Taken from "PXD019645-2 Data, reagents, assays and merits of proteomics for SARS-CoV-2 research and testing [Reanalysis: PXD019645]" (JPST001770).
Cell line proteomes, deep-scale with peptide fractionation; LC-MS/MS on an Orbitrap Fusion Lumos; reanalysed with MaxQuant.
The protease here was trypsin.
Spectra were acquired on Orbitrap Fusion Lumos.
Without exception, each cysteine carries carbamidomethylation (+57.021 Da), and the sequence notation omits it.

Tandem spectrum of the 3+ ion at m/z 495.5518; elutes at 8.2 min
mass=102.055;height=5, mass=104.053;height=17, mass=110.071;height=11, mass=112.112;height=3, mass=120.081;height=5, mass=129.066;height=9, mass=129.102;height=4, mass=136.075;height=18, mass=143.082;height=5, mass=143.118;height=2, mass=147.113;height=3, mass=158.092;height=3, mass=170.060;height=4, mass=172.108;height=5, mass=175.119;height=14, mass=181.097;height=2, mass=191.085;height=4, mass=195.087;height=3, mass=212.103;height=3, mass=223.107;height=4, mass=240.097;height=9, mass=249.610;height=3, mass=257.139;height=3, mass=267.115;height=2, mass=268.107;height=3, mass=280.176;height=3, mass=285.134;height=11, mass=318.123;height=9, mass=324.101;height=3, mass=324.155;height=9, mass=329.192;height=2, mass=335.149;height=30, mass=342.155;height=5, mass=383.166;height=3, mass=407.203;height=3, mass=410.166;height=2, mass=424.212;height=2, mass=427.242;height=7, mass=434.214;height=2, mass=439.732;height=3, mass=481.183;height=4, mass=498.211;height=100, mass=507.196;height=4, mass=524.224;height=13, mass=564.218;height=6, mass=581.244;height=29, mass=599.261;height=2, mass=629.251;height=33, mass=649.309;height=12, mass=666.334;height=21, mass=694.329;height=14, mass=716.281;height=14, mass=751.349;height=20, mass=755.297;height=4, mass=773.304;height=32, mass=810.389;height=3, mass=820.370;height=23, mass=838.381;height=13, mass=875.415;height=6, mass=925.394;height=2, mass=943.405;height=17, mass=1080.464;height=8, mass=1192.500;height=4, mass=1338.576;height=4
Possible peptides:
1. EQFHGLGSMYCR (confidence 0.99)
Elemental formula: C63H93N19O19S2 | Calculated mass: 1483.6337 Da | Matched intensity: 73% | Bonds covered: 9 of 11 | Neutral mass: 1483.634 Da
Fragment annotation: a1 at 102.055, immonium M at 104.053, immonium H at 110.071, immonium F at 120.081, immonium Y at 136.075, y1-NH3 at 158.092, y1 at 175.119, internal HG at 195.087, b2-H2O at 240.097, y3²⁺ at 249.610, internal FH-CO at 257.139, internal FH at 285.134, y2-NH3 at 318.123, internal YC at 324.101, y2 at 335.149, internal FHG at 342.155, y3-NH3 at 481.183, y3 at 498.211, b4-H2O at 524.224, b5-H2O at 581.244, b5 at 599.261, y4 at 629.251, b6-H2O at 694.329, y5 at 716.281, b7-H2O at 751.349, y6-H2O at 755.297, y6 at 773.304, b8-H2O at 838.381, y8-H2O at 925.394, y8 at 943.405, y9 at 1080.464, y11-NH3 at 1338.576